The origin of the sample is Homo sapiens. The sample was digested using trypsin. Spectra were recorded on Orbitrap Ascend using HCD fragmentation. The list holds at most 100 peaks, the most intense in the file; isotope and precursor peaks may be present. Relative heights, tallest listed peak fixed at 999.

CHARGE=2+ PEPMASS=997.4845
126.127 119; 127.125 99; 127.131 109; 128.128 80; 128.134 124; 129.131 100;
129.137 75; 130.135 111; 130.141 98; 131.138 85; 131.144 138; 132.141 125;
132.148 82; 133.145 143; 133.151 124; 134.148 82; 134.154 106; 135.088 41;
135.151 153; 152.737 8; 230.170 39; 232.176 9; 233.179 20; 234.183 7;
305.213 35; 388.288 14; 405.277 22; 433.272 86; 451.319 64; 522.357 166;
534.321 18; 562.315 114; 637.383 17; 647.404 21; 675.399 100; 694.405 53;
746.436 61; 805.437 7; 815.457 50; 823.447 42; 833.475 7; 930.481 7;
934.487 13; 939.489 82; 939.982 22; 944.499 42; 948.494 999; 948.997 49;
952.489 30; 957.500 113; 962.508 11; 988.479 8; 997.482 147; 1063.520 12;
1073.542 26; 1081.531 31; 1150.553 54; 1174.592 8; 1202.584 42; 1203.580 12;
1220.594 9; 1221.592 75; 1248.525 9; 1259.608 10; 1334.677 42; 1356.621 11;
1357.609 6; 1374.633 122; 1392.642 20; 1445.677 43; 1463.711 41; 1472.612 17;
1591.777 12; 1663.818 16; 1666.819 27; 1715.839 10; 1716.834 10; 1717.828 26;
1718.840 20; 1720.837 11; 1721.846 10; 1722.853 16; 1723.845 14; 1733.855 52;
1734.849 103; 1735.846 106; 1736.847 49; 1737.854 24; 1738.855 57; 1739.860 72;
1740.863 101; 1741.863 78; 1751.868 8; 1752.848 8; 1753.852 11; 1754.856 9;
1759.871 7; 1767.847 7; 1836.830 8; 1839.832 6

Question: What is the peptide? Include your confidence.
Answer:
1) [+304.2071]-QELAS[+79.9663]EEEGDAK[+304.2071] (prob. 0.99)

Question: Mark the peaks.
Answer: 451.319 [y1], 522.357 [y2], 637.383 [y3], 694.405 [y4], 823.447 [y5], 952.489 [y6], 1081.531 [y7], 1248.525 [y8], 433.272 [b1], 562.315 [b2], 675.399 [b3], 746.436 [b4], 1472.612 [b10], 805.437 [y5-H2O], 934.487 [y6-H2O], 1063.520 [y7-H2O], 1150.553 [y8-H3PO4], 1221.592 [y9-H3PO4], 1334.677 [y10-H3PO4], 1463.711 [y11-H3PO4], 815.457 [b5-H3PO4], 944.499 [b6-H3PO4], 1073.542 [b7-H3PO4], 1202.584 [b8-H3PO4], 1259.608 [b9-H3PO4], 1374.633 [b10-H3PO4], 1445.677 [b11-H3PO4], 405.277 [a1], 534.321 [a2], 647.404 [a3], 948.494 [precursor-H3PO4++], 988.479 [precursor-H2O++], 997.482 [precursor++], 305.213 [tag ion], 126.127 [reporter ion], 127.125 [reporter ion], 127.131 [reporter ion], 128.128 [reporter ion], 128.134 [reporter ion], 129.131 [reporter ion], 129.137 [reporter ion], 130.135 [reporter ion], 130.141 [reporter ion], 131.138 [reporter ion], 131.144 [reporter ion], 132.141 [reporter ion], 132.148 [reporter ion], 133.145 [reporter ion], 133.151 [reporter ion], 134.148 [reporter ion], 134.154 [reporter ion], 135.151 [reporter ion], 948.997 [precursor-H3PO4++ 13C], 1203.580 [b8-H3PO4 13C]

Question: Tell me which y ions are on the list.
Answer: y1, y2, y3, y4, y5, y6, y7 and y8.